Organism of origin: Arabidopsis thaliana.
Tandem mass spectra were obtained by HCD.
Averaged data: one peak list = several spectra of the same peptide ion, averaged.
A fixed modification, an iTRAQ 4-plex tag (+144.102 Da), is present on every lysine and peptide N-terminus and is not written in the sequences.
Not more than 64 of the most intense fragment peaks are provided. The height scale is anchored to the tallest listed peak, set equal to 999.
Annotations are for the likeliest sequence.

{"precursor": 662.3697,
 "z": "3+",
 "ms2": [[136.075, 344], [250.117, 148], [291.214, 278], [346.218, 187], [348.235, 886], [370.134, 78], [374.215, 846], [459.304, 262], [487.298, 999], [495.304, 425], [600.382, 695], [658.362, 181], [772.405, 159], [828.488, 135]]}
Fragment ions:
m/z 291.21: y1 +K
m/z 348.24: y2 +G
m/z 495.30: y3 +F
m/z 658.36: y4 +Y
m/z 772.41: y5 +N
m/z 374.22: b3 +TGA
m/z 487.30: b4 +L
m/z 600.38: b5 +L
m/z 828.49: b7 +LD
m/z 346.22: a3
m/z 459.30: a4
m/z 136.08: imm Y
Matches:
* TGALLLDGNTLNYFGK [0.99]
Mods: only the fixed ones | Elemental formula: C85[13C]6H145N21[15N]2O26 | Theoretical neutral mass: 1984.0873 Da | Order not shown by the fragments: T1-A3, L6-D7, G8-L11